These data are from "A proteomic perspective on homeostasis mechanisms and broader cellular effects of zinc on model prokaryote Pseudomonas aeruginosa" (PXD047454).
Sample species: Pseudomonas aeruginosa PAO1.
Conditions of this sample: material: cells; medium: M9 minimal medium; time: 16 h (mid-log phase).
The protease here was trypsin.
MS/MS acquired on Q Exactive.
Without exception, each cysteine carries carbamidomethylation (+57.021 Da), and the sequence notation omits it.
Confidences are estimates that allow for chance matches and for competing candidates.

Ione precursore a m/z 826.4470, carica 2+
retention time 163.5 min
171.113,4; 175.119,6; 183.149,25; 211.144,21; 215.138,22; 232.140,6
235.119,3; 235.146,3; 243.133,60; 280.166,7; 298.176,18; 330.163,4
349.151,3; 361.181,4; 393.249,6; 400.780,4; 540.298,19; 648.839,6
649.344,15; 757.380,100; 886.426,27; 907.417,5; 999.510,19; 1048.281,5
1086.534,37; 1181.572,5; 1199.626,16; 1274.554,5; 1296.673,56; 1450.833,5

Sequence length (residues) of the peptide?
Residue count: 15.

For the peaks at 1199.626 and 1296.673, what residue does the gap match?
The residue matching the gap of 97.047 is proline (P), residue mass 97.053.

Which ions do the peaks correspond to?
175.119 [y1 +R]; 232.140 [y2 +G]; 361.181 [y3 +E]; 757.380 [y7]; 886.426 [y8 +E]; 999.510 [y9 +L]; 1086.534 [y10 +S]; 1199.626 [y11 +L]; 1296.673 [y12 +P]; 648.839 [y12++]; 243.133 [b2 +IE]; 215.138 [a2]; 171.113 [internal GL]; 183.149 [internal LP-CO]; 211.144 [internal LP]; 280.166 [internal PLS-H2O]; 298.176 [internal PLS]; 330.163 [internal SLE]; 540.298 [internal PLSLE]

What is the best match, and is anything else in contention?
IELPLSLEPGLEEGR - 0.99

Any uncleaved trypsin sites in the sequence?
No missed sites.

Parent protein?
Probable ATP-binding component of ABC transporter (PA3187, Q9HZ51), residues 266 to 280.